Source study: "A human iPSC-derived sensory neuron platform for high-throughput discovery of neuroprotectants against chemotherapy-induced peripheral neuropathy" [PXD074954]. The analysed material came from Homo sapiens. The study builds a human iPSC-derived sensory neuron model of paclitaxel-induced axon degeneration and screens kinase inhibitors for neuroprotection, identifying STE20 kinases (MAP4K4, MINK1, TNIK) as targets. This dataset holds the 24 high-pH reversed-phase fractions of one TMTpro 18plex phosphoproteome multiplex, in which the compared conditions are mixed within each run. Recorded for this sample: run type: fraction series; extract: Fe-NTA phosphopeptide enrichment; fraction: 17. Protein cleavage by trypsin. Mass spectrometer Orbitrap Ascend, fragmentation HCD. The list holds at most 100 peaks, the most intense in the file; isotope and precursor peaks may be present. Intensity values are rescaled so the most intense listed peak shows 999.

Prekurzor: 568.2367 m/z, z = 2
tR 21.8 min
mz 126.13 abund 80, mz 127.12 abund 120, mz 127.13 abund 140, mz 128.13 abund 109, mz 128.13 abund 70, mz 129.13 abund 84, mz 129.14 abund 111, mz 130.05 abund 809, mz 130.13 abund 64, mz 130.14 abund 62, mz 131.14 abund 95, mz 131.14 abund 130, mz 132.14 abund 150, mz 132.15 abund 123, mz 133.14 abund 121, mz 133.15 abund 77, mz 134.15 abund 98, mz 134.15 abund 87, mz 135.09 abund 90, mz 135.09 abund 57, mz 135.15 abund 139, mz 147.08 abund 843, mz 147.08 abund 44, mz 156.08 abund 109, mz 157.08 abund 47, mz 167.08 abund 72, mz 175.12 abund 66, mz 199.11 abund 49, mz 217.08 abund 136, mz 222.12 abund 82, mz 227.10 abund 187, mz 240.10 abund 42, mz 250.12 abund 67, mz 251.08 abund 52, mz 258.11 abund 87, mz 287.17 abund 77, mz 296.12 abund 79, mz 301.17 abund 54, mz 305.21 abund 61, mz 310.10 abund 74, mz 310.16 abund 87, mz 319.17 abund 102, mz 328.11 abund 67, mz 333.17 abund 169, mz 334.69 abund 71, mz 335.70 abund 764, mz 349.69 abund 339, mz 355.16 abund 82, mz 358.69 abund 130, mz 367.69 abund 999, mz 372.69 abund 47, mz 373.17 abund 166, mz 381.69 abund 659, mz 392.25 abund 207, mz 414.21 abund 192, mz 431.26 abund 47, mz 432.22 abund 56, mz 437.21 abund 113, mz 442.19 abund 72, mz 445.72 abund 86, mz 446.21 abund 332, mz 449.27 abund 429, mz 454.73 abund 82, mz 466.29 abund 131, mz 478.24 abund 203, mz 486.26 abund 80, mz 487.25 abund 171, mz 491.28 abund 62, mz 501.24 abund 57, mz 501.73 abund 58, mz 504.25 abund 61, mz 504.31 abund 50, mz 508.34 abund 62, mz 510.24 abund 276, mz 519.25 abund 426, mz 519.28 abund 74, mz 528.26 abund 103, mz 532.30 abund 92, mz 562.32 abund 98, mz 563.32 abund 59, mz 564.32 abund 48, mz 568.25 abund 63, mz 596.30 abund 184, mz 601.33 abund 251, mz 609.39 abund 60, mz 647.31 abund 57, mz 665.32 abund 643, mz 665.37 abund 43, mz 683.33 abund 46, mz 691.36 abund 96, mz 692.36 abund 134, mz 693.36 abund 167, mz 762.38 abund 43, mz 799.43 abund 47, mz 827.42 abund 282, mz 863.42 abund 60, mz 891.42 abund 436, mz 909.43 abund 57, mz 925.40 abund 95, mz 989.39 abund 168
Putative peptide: [+304.2071]-SGM[+15.9949]S[+79.9663]PEQ (99%)
Mods: a TMTpro tag on the N-terminus, oxidation on M3 and phosphorylation on S4; Precursor mass error: -0.0 ppm; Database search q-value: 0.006; From protein: Serine/arginine repetitive matrix protein 2 (SRRM2, Q9UQ35); Protein's organism: Homo sapiens; Precursor neutral mass: 1134.459 Da; Cleavage: one end was not made by the enzyme
Peak labels: 126.13 reporter, 127.12 reporter, 127.13 reporter, 128.13 reporter, 128.13 reporter, 129.13 reporter, 129.14 reporter, 130.13 reporter, 130.14 reporter, 131.14 reporter, 131.14 reporter, 132.14 reporter, 132.15 reporter, 133.14 reporter, 133.15 reporter, 134.15 reporter, 134.15 reporter, 135.15 reporter, 147.08 y1, 258.11 y2-H2O, 305.21 cleaved tag, 355.16 y3-H2O, 373.17 y3, 392.25 b1, 431.26 b2-H2O, 442.19 y4-H3PO4, 449.27 b2, 519.25 precursor-H3PO4^2+, 532.30 b3-CH4SO, 596.30 b3, 665.32 b4-H3PO4, 762.38 b5-H3PO4, 891.42 b6-H3PO4, 925.40 b6-CH4SO, 989.39 b6